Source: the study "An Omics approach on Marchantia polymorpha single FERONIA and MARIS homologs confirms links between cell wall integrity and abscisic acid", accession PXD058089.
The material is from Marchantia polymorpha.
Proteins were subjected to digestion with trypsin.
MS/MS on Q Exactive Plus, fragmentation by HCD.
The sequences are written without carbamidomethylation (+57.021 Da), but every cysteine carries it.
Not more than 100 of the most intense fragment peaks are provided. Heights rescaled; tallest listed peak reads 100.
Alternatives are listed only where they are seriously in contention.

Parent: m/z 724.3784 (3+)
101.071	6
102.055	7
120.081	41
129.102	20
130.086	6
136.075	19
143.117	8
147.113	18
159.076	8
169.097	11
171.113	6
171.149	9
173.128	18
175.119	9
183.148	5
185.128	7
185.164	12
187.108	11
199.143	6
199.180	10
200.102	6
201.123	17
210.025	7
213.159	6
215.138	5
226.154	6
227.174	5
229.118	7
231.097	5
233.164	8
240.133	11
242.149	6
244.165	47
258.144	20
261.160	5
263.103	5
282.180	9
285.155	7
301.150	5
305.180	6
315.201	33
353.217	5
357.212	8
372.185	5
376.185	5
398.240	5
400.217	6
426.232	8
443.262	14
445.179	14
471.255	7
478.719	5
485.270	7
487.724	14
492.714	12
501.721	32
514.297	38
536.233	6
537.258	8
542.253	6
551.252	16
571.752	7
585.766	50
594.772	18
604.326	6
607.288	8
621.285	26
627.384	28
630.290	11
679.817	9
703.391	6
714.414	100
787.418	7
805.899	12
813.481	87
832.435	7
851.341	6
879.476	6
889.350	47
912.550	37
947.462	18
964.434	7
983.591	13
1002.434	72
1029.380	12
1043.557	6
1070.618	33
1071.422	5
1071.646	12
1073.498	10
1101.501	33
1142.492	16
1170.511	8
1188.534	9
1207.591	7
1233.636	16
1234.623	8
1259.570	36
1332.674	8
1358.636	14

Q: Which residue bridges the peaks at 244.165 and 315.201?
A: The difference is 71.036, which corresponds to alanine (A), residue mass 71.037.

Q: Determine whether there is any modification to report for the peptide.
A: No reportable modification.

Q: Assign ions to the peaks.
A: 101.071 is imm. Q; 102.055 is imm. E; 129.102 is y1-H2O+; 130.086 is y1-NH3+; 143.117 is AV-CO internal; 147.113 is y1+; 159.076 is SA internal; 169.097 is AP internal; 171.113 is AV internal; 171.149 is VV-CO internal; 173.128 is SL-CO internal; 185.128 is LA internal; 185.164 is LV-CO internal; 187.108 is VS internal; 199.143 is VV internal; 200.102 is AQ internal; 201.123 is SL internal; 213.159 is LV internal; 226.154 is y2-H2O+; 231.097 is b2+; 240.133 is VSA-H2O internal; 244.165 is y2+; 258.144 is VSA internal; 315.201 is y3+; 357.212 is VSAV internal; 398.240 is y8-H2O++; 400.217 is SLAQ internal; 426.232 is y4-NH3+; 443.262 is y4+; 445.179 is b7++; 492.714 is b8-H2O++; 501.721 is b8++; 514.297 is y5+; 542.253 is b9-H2O++; 551.252 is b9++; 585.766 is b10-H2O++; 594.772 is b10++; 621.285 is b11-H2O++; 627.384 is y6+; 630.290 is b11++; 679.817 is b12++; 714.414 is y7+; 813.481 is y8+; 889.350 is b7+; 912.550 is y9+; 983.591 is y10+; 1002.434 is b8+; 1070.618 is y11+; 1101.501 is b9+; 1188.534 is b10+; 1259.570 is b11+; 1358.636 is b12+

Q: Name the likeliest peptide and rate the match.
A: TEERDEELVSAVVSLAQAPK
Reliability: confident